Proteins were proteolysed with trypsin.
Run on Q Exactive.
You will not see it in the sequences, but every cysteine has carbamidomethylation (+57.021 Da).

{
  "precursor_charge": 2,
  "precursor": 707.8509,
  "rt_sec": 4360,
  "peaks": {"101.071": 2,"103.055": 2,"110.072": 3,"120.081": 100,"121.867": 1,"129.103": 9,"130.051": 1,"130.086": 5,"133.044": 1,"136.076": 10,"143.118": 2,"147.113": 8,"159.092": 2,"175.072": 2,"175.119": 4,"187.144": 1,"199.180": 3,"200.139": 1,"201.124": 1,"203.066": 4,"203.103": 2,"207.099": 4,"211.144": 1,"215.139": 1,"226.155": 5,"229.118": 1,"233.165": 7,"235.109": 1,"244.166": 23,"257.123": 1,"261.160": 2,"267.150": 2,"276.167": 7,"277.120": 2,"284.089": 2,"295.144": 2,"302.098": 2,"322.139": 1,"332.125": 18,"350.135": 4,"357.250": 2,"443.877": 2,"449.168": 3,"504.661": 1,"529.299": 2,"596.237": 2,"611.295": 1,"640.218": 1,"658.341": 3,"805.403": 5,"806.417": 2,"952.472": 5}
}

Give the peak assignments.
120.081: imm. F | 129.103: y1-H2O+ | 130.086: y1-NH3+ | 147.113: y1+ | 175.072: a2+ | 201.124: int DL-CO | 203.066: b2+ | 211.144: int LP | 226.155: y2-H2O+ | 229.118: int DL | 233.165: int FI-CO | 235.109: int SF | 244.166: y2+ | 261.160: int FI | 267.150: int FF-CO | 277.120: int FE | 284.089: int EGD-H2O | 295.144: int FF | 302.098: int EGD | 322.139: a3+ | 332.125: b3-H2O+ | 350.135: b3+ | 357.250: y3+ | 449.168: int FEGD | 529.299: y5+ | 658.341: y6+ | 805.403: y7+ | 952.472: y8+

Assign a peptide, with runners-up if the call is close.
1) DSFIFFEGDLPK [0.99]

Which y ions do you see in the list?
y1, y2, y3, y5, y6, y7 and y8.

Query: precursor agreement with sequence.
Computed m/z 707.8481, giving +4.0 ppm error.